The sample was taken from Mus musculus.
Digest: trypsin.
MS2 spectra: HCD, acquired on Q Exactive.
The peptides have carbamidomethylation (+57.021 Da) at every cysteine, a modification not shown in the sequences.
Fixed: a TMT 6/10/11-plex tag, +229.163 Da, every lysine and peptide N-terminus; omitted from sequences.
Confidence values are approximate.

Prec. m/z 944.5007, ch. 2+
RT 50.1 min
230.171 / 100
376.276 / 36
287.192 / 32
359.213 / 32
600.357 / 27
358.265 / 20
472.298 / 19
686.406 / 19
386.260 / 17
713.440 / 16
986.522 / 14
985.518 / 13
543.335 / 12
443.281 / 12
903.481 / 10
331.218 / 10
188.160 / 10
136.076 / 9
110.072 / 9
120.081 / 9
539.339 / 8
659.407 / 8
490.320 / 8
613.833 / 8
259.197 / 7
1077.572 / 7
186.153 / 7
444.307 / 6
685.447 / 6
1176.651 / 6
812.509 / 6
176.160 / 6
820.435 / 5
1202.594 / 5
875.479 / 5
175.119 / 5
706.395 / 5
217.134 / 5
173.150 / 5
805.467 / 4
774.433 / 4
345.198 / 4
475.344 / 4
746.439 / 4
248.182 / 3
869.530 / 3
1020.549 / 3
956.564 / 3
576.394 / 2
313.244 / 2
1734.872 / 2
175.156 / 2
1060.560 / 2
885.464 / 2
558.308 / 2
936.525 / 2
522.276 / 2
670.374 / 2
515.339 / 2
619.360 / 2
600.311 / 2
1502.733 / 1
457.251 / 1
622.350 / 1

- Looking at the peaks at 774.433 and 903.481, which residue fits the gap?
  Gap 129.048: glutamate (E), residue mass 129.043.

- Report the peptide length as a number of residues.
  Residues: 13.

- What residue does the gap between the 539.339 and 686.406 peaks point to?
  The interval measures 147.067 and matches phenylalanine (F), residue mass 147.068.

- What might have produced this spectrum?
  GVGPFSEPSDFYK (prob. 99%)

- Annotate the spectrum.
  120.081: Imm-F, 136.076: Imm-Y, 230.171: intact tag, 259.197: a1+, 287.192: b1+, 358.265: a2+, 376.276: y1+, 386.260: b2+, 443.281: b3+, 539.339: y2+, 686.406: y3+, 746.439: a6+, 774.433: b6+, 875.479: a7+, 885.464: b7-H2O+, 903.481: b7+, 985.518: y6+, 986.522: y6+ M+1, 1202.594: b10+, 1502.733: y11+

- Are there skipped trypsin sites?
  Count: 0.

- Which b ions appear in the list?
  b1, b2, b3, b6, b7 and b10.

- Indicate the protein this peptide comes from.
  Titin (Ttn, A2ASS6), residues 28936 to 28948.

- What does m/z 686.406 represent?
  mz=686.406; ion=y3+; description=the last 3 residues (FYK), charge 1+